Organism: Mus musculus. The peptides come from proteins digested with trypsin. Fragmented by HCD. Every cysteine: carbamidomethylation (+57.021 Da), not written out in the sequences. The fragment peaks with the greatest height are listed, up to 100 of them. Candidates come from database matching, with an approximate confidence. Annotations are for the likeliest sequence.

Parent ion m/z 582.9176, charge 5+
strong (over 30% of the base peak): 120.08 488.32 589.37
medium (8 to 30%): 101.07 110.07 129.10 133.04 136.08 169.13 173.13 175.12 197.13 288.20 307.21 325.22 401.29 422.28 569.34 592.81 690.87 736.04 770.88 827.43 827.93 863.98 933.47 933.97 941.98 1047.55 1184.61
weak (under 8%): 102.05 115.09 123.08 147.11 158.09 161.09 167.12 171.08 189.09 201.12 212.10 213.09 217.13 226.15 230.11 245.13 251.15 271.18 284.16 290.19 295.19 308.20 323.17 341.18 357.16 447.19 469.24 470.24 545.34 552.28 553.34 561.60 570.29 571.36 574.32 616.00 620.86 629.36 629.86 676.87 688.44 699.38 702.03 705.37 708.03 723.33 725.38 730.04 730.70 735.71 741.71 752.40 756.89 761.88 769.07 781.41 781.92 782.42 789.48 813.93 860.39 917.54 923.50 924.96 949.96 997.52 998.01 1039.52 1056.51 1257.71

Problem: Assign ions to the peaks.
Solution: y1 +R (175.12); y2 +L (288.20); y3 +L (401.29); y4 +S (488.32); y5 +T (589.37); y5++ (295.19); y6 +V (688.44); y7 +T (789.48); y8 +Q (917.54); y11 +PDK (1257.71); y11++ (629.36); y15++ (863.98); y19+++ (752.40); y20+++ +S (781.41); b2 +KP (226.15); b3 +V (325.22); b4 +P (422.28); b5 +F (569.34); b9 (1047.55); b10 +H (1184.61); b10++ (592.81); b12++ +PV (690.87); b13++ +C (770.88); b14++ +L (827.43); b16++ +PD (933.47); b17++ +K (997.52); b18+++ +Q (708.03); b19+++ +T (741.71); y1-NH3 (158.09); y2-NH3 (271.18); y5-H2O (571.36); y16-H2O++ (923.50); b3-H2O (307.21); b3-NH3 (308.20); b13-H2O++ (761.88); b16-NH3++ (924.96); internal-TS-CO (161.09); internal-PV-CO (169.13); internal-TS-H2O (171.08); internal-TV-CO (173.13); internal-TS (189.09); internal-PV (197.13); internal-TV (201.12); internal-QT-H2O (212.10); internal-PD (213.09); internal-PF-CO (217.13); internal-QT (230.11); internal-PF (245.13); internal-IH (251.15); internal-PDK (341.18); internal-PVC (357.16); internal-PFSD (447.19); internal-PDKQ (469.24); internal-PVCL (470.24); internal-PDKQT (570.29); internal-PFSDYI (723.33); imm Q (101.07); imm H (110.07); imm F (120.08); imm C(cam) (133.04); imm Y (136.08); y11++ iso1 (629.86); b14++ iso1 (827.93); b16++ iso1 (933.97); b17++ iso1 (998.01)

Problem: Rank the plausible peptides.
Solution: KPVPFSDYIHPVCLPDKQTVTSLLR (prob. 0.99)

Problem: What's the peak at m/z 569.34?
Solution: Peak at m/z 569.34, assigned b5: the first 5 residues (KPVPF), charge 1+.

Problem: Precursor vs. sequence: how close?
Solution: Using the theoretical m/z of 582.9167, one obtains an error of +1.5 ppm.